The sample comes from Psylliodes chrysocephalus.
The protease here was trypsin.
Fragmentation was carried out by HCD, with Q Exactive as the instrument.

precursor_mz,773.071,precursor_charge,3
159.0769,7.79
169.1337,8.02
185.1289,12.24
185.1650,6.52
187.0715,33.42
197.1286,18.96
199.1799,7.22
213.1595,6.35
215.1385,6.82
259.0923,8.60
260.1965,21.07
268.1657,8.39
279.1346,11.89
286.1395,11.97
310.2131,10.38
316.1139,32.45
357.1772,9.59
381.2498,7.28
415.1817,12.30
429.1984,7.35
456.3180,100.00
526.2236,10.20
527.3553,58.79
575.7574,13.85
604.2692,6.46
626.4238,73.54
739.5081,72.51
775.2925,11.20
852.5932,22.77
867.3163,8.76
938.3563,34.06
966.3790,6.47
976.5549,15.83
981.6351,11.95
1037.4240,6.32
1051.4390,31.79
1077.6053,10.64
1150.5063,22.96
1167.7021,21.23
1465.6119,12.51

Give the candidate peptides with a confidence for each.
1. ALAC[Carbamidomethyl]DDEYLVGEEILVAPVIK (99%)

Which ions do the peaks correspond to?
159.0769 [internal-GE-28] | 169.1337 [internal-PV-28] | 185.1289 [b2] | 185.1650 [internal-LV-28] | 187.0715 [internal-GE] | 197.1286 [internal-PV] | 213.1595 [internal-LV] | 259.0923 [internal-EE] | 260.1965 [y2] | 268.1657 [internal-VAP] | 286.1395 [internal-VGE] | 310.2131 [internal-PVI] | 316.1139 [internal-GEE] | 381.2498 [internal-LVAP] | 415.1817 [internal-VGEE] | 429.1984 [internal-GEEI] | 456.3180 [y4] | 527.3553 [y5] | 626.4238 [y6] | 739.5081 [y7] | 775.2925 [b7] | 852.5932 [y8] | 938.3563 [b8] | 981.6351 [y9] | 1051.4390 [b9] | 1150.5063 [b10] | 1167.7021 [y11] | 1465.6119 [b13]

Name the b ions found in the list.
b2, b7, b8, b9, b10 and b13.